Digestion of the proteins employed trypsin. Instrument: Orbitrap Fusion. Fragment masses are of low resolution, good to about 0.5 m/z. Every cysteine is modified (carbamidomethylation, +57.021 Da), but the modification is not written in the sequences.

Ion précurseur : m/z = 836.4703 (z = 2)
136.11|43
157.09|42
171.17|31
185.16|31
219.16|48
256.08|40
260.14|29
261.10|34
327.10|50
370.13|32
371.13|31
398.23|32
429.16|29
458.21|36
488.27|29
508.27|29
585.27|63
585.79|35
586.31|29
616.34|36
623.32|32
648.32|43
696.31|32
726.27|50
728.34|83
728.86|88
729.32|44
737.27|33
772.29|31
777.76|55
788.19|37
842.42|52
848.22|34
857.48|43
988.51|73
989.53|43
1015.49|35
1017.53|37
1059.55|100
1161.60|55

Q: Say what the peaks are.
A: 488.27 = y4; 616.34 = y5 +K; 842.42 = y7 +PE; 508.27 = y9++ +GD; 1161.60 = y10 +F; 185.16 = b2 +AI; 256.08 = b3 +A; 327.10 = b4 +A; 398.23 = b5 +A; 157.09 = a2

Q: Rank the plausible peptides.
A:
  AIAAAIFGDPEKLEVK (near certain, 99%)

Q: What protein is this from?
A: Na-Ca exchanger/integrin-beta4 (Tery_4754, Q10VL5), residues 2908 to 2923.